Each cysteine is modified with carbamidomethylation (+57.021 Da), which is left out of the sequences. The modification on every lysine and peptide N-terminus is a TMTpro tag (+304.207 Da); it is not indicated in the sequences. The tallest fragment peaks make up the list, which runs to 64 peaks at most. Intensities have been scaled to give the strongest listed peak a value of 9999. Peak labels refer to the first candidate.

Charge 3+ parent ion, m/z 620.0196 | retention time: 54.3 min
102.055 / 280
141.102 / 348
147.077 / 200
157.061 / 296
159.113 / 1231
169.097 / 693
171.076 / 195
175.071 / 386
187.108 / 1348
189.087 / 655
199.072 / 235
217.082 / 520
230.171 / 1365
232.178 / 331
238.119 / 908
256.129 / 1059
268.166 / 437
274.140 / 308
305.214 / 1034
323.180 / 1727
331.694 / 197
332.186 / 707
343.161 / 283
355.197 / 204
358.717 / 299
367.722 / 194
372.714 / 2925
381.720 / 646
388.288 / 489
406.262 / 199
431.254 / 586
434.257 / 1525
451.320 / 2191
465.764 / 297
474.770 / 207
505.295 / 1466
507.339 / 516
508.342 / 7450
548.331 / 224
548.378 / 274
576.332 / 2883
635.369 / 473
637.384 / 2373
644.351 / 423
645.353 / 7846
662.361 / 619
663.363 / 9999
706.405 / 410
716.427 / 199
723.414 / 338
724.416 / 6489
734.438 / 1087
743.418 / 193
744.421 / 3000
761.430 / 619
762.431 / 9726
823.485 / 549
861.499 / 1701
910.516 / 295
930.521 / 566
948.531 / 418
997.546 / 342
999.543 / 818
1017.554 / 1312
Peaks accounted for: 451.320 is y1; 508.342 is y2; 637.384 is y3; 724.416 is y4; 823.485 is y5; 910.516 is y6; 997.546 is y7; 434.257 is b1; 505.295 is b2; 576.332 is b3; 663.363 is b4; 762.431 is b5; 861.499 is b6; 948.531 is b7; 706.405 is y4-18; 645.353 is b4-18; 744.421 is b5-18; 930.521 is b7-18; 1017.554 is b8-18; 406.262 is a1; 548.331 is a3; 635.369 is a4; 734.438 is a5; 147.077 is SS-28 internal; 157.061 is SS-18 internal; 159.113 is SV-28 internal; 169.097 is SV-18 internal; 175.071 is SS internal; 187.108 is SV internal; 189.087 is SE-28 internal; 199.072 is SE-18 internal; 217.082 is SE internal; 256.129 is VSS-18 internal; 274.140 is VSS internal; 102.055 is E immonium; 305.214 is intact tag
Best match: EAASVVSSVSEGK (0.99)
Modifications: only the fixed ones | Chemical formula: C67[13C]14H138N16[15N]4O28 | Matched intensity: 81% | Bonds covered: 12 of 12 | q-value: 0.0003 | Order taken from the database: none

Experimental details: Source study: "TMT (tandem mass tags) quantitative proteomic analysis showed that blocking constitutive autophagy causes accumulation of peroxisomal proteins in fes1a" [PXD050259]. The sample was taken from Arabidopsis thaliana. Recorded for this sample: material: seedlings; medium: MS solid medium. Digestion enzyme: trypsin. Run on Q Exactive HF, fragmented with HCD.